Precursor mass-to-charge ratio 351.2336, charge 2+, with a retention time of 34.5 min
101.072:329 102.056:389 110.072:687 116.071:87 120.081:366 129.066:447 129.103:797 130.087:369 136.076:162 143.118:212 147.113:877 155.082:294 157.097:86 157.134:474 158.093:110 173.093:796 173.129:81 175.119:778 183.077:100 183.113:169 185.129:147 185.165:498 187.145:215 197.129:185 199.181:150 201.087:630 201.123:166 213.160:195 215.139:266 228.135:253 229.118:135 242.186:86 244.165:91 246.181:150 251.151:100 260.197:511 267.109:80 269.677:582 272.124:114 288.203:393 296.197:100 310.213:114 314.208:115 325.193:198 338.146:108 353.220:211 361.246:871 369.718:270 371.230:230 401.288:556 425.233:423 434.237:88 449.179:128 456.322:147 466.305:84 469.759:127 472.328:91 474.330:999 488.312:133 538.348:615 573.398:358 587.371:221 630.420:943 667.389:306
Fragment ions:
ion	m/z
y4	474.330
y6	630.420
y1	147.113
y3	361.246
y1-H2O	129.103
y2	260.197
b2	129.066
y1-NH3	130.087
y5	573.398
a2	101.072
b3	228.135
int(GVIT)	371.230
y4-H2O	456.322
int(VIT)	314.208
int(VIT-H2O)	296.197
y2-H2O	242.186
Peptide call: AGVITLK 99%
PTMs: none
Matched intensity: 37%
Bond coverage: 6 of 6
Stretches of unproven order: none

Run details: The peptides result from digestion with trypsin. Setup: Q Exactive, HCD.